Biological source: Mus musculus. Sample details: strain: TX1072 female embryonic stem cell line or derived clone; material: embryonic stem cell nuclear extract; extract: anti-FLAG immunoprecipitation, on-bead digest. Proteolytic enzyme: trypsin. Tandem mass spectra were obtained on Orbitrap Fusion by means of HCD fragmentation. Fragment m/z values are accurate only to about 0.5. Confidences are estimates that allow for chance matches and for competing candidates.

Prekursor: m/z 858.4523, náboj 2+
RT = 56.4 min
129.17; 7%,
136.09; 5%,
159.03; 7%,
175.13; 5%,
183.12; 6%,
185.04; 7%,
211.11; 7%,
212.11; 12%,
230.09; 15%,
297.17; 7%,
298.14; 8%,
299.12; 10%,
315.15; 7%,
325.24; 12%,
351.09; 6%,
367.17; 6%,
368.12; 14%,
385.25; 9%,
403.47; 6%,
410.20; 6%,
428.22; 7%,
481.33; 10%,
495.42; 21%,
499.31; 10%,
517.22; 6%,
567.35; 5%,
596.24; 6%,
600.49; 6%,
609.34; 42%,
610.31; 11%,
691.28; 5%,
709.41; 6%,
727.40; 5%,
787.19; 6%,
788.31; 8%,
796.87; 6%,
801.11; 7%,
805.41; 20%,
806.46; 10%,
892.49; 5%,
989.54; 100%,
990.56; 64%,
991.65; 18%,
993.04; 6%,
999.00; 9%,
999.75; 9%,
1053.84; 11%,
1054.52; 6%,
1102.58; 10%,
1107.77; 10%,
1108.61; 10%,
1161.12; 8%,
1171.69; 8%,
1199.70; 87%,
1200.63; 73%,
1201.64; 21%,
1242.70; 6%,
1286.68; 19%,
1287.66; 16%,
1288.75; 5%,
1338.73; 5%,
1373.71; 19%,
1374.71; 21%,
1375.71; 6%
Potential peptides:
1. AASLSSPLPSPVPSSYR | very strong, 99%
Modifications: none
Measured neutral mass: 1714.890 Da
Order not shown by the fragments: A1-S3, P11-V12, P13-Y16
Explained peaks: Y immonium = 136.09, y1 = 175.13, b3-H2O = 212.11, b3 = 230.09, a4 = 315.15, b4-H2O = 325.24, y9++ = 495.42, b6-H2O = 499.31, b6 = 517.22, b7-H2O = 596.24, y11++ = 600.49, y5 = 609.34, y5 13C = 610.31, y6-NH3 = 691.28, b8-H2O = 709.41, b8 = 727.40, y7 = 805.41, y8 = 892.49, y9 = 989.54, y9 13C = 990.56, y10 = 1102.58, b12 = 1107.77, y11 = 1199.70, y11 13C = 1200.63, y12 = 1286.68, y12 13C = 1287.66, y13 = 1373.71